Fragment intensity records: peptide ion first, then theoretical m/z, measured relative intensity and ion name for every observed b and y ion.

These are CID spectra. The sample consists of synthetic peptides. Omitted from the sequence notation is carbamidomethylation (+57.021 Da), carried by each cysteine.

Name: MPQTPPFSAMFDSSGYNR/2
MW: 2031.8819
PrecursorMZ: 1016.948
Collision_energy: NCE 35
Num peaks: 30
357.159 3 b3
452.225 1 y3
458.207 12 b4
509.247 3 y4
555.260 1 b5
596.279 2 y5
683.311 20 y6
739.822 3 y13(2+)
788.348 100 y14(2+)
798.338 7 y7
799.381 6 b7
838.872 10 y15(2+)
886.413 6 b8
902.902 14 y16(2+)
945.406 10 y8
951.428 23 y17(2+)
957.450 4 b9
1076.447 9 y9
1088.490 3 b10
1147.484 9 y10
1234.516 9 y11
1235.559 8 b11
1350.586 9 b12
1381.584 2 y12
1437.618 1 b13
1478.637 11 y13
1524.650 1 b14
1575.690 71 y14
1676.737 8 y15
1804.796 1 y16

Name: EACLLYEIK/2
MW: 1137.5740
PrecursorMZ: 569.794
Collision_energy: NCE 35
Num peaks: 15
260.197 8 y2
361.118 4 b3
389.239 30 y3
469.754 18 y7(2+)
474.202 4 b4
505.273 2 y8(2+)
552.303 100 y4
587.286 5 b5
665.387 57 y5
750.349 3 b6
778.471 20 y6
879.392 4 b7
938.502 9 y7
992.476 5 b8
1009.539 4 y8

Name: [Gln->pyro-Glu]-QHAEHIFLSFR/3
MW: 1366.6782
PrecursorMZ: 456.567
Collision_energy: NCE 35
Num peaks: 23
175.119 2 y1
249.098 25 b2
261.655 9 y4(2+)
293.622 19 b5(2+)
320.135 9 b3
322.187 5 y2
335.190 3 y5(2+)
350.164 32 b6(2+)
391.732 8 y6(2+)
409.219 66 y3
423.698 25 b7(2+)
449.178 5 b4
460.261 4 y7(2+)
480.240 5 b8(2+)
522.303 75 y4
523.756 24 b9(2+)
524.782 9 y8(2+)
560.301 34 y9(2+)
586.237 83 b5
669.372 100 y5
699.321 21 b6
782.456 10 y6
846.389 8 b7